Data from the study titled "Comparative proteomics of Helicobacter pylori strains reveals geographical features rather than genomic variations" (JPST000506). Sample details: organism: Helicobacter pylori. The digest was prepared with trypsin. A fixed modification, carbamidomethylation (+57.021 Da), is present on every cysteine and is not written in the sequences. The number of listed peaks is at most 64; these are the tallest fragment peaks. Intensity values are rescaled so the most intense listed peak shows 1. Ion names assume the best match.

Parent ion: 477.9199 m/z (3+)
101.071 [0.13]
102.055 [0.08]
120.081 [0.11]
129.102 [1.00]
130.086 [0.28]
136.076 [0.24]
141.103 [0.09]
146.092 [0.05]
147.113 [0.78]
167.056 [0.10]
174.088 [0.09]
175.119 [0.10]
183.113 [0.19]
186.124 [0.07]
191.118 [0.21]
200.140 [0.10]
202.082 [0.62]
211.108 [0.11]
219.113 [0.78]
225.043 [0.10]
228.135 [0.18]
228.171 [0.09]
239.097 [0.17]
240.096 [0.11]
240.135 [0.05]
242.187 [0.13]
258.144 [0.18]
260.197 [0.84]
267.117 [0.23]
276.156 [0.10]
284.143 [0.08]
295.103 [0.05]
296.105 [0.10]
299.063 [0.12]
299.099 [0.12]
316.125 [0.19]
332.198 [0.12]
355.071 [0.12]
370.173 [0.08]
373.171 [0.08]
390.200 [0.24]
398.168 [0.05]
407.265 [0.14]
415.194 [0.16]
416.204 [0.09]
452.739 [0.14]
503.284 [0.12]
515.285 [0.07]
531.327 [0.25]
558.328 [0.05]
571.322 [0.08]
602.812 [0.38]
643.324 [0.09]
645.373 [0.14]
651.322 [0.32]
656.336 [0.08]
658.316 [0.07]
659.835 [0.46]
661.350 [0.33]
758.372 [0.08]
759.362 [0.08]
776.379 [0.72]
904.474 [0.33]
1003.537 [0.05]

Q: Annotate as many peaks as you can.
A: [(147.11, "y(1) +K"), (276.16, "y(2) +E"), (390.20, "y(3) +N"), (503.28, "y(4) +I"), (661.35, "y(6) +GT"), (776.38, "y(7) +D"), (904.47, "y(8) +K"), (452.74, "y(8) 2+"), (1003.54, "y(9) +V"), (602.81, "y(11) 2+ +SN"), (659.84, "y(12) 2+ +N"), (228.14, "b(2) +IN"), (643.32, "b(12) 2+"), (129.10, "y(1)-H2O"), (130.09, "y(1)-NH3"), (258.14, "y(2)-H2O"), (373.17, "y(3)-NH3"), (758.37, "y(7)-H2O"), (651.32, "y(12)-NH3 2+"), (211.11, "b(2)-NH3"), (200.14, "a(2)"), (316.13, "int. NSN"), (415.19, "int. NSNV"), (102.06, "imm(E)")]

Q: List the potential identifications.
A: INSNVKDGTINEK
ID confidence: 99%

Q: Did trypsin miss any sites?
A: 1 left uncut: after K6.

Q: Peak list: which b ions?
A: b2 and b12.

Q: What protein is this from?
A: Cytotoxin-associated protein A (cagA, A0A224AM51, Helicobacter pylori), residues 1060 to 1072.